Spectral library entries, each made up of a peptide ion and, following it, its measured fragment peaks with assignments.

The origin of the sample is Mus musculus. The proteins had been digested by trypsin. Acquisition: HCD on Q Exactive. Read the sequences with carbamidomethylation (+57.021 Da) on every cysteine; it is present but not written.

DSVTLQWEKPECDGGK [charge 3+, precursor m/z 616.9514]
129.065 7
129.102 38 y1-H2O
130.049 12
130.086 9 y1-NH3
136.075 22
147.112 12 y1
156.076 9
173.128 8
175.070 39 a2
175.118 15
183.112 8
185.055 11 b2-H2O
185.164 61
187.143 36
197.127 7
201.122 10
203.065 18 b2
203.102 12
204.961 26
204.973 53
213.159 25
215.138 18
227.102 7
230.112 8
231.097 9
240.097 6
240.133 10
242.149 13
249.158 12
256.128 7
261.155 27 y3
270.123 7
272.170 19
284.123 28 b3-H2O
296.196 7
302.884 12
316.128 8
343.196 14 TLQ internal
346.122 13
385.170 11 b4-H2O
400.229 12
403.181 8 b4
433.171 7
502.158 8 PECD internal
504.208 8
536.213 10 y5
563.293 32
603.263 13 y10++
651.343 9
658.285 16 y11-H2O++
658.783 21 y11-NH3++
667.290 7 y11++
676.374 24
723.837 12 y12++
762.306 82 y7
774.359 23 y13++
791.402 52
890.398 23 y8
920.446 31
927.491 9
1019.440 19 y9
1021.491 100
1134.575 9
1205.522 20 y10
Estimated confidence: 0.99

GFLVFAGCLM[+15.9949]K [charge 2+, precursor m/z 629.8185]
87.044 6
87.100 4
89.060 16
101.071 4
110.071 5
119.049 5
120.080 64 Imm-F
129.102 16 y1-H2O
130.065 13
130.086 11 y1-NH3
133.043 4 Imm-C(cam)
133.085 17
136.075 48
147.043 4
147.112 15 y1
159.091 5
173.127 4
175.118 9
177.102 78 a2
185.164 29 LV-CO internal
201.123 5
204.658 26
204.670 39
205.096 100 b2
207.112 11
213.159 12 LV internal
218.059 4 GC internal
219.111 4 FA internal
219.148 8 VF-CO internal
230.149 9 y2-CH4SO
235.107 5
240.133 4
244.165 5
247.143 6 VF internal
273.159 20
276.135 9 y2-H2O
289.096 6 AGC internal
294.147 25 y2
302.883 10
307.143 4
311.170 4
318.180 95 b3
331.142 7 GCL internal
331.176 6
343.233 8 y3-CH4SO
352.164 7
389.219 7 y3-H2O
389.254 6 a4
407.231 9 y3
417.249 7 b4
436.163 8 FAGC internal
503.264 6 y4-CH4SO
521.252 5
549.251 6 y4-H2O
560.284 26 y5-CH4SO
567.262 7 y4
624.282 33 y5
695.320 32 y6
778.390 85 y7-CH4SO
842.387 61 y7
877.457 30 y8-CH4SO
941.455 21 y8
990.545 6 y9-CH4SO
1054.539 4 y9
Estimated confidence: 0.99

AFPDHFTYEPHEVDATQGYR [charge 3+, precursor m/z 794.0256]
170.059 18
175.118 35 y1
187.071 34
191.117 62 a2
201.123 14
206.326 94
206.340 89
206.350 50
206.359 39
206.367 34
206.376 19
207.124 20
213.086 21
216.098 14
219.111 16 b2
226.118 17
230.113 22
235.118 44
237.122 28
267.107 16
298.118 19
302.882 25
316.113 48
350.145 43 PDH internal
376.217 21
397.624 16
411.324 25
415.181 38 EVDA internal
497.216 15 FPDH internal
562.740 14
568.251 20 b5
580.244 14
588.274 46 y10++
593.265 30
627.267 18
633.211 15
636.801 83 y11++
650.628 19
652.415 20
692.301 15
694.332 33
695.344 56 y6
715.317 27 b6
721.322 30 y18+++
721.656 55 y18+++ isotope
781.363 42
783.367 23
810.373 68 y7
833.895 15
890.367 36
898.412 18
906.911 33 y15++
909.443 100 y8
910.433 34
966.441 16 y16-H2O++
992.520 18
996.450 25
1038.484 96 y9
1081.490 14 y18++
1108.476 27 b9
1175.540 20 y10
1272.601 75 y11
1625.253 15
1665.746 17 y14
Estimated confidence: 0.99

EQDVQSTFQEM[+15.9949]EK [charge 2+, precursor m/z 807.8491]
120.080 5 Imm-F
129.065 25
129.102 6 y1-H2O
147.076 7
147.112 7 y1
187.107 24 DV-CO internal
199.070 4
204.444 95
212.102 8
215.102 7 DV internal
216.097 4 QS internal
222.086 6
223.070 9
228.133 6 VQ internal
240.097 58 b2-H2O
241.081 9 b2-NH3
258.108 13 b2
276.154 5 y2
291.105 4
302.870 8
302.890 6
318.653 4
326.133 4
327.129 5
338.096 17
343.159 9 QDV internal
355.123 100 b3-H2O
359.190 6 y3-CH4SO
373.134 16 b3
409.170 8
416.082 4
416.135 5
416.181 5
423.189 18 y3
426.196 35
444.207 6 a4
454.192 21 b4-H2O
464.212 4 QSTF internal
472.203 5 b4
488.233 5 y4-CH4SO
552.230 15 y4
575.243 5
599.268 5
616.293 5 y5-CH4SO
663.264 6 y5-NH3
680.289 14 y5
744.638 4
761.767 4
763.358 12 y6-CH4SO
827.357 18 y6
864.405 12 y7-CH4SO
928.404 13 y7
931.098 4
951.438 29 y8-CH4SO
1015.438 43 y8
1062.474 20
1079.494 16 y9-CH4SO
1126.473 17 y9-NH3
1143.494 25 y9
1179.563 5
1242.556 8 y10
1293.596 10 y11-CH4SO
1357.587 7 y11
1531.871 4
Estimated confidence: 0.99

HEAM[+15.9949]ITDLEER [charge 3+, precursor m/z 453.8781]
101.071 15
102.055 24 Imm-E
104.107 50
110.071 91 Imm-H
112.087 11 Imm-R-NH3
115.086 10
116.070 12
120.081 21
128.070 10
129.102 33
130.086 9
136.075 29
143.117 10
147.112 16
158.092 17 y1-NH3
173.091 11
175.118 93 y1
185.092 10
197.097 18
197.128 11 IT-H2O internal
199.107 10
201.123 27 DL-CO internal
205.815 15
205.827 37
215.139 13 IT internal
217.081 9 TD internal
229.118 17 DL internal
239.113 14 a2
243.093 31 b4++
248.122 12
251.166 29
253.639 27
267.108 40 b2
304.161 66 y2
308.679 22
318.160 23
318.791 10
320.135 29 b3-H2O
336.802 15
338.144 72 b3
345.224 14
350.159 15 b6++
357.722 19
363.790 10
365.221 26
381.800 12
408.786 13
421.181 15 b4-CH4SO
426.797 14
433.203 43 y3
447.572 11
450.753 9
458.252 16
485.180 87 b4
506.270 10
515.276 16
517.263 11
522.774 10
546.287 69 y4
570.269 14 a5
598.264 18 b5
600.346 18
661.313 100 y5
762.360 37 y6
Estimated confidence: 0.99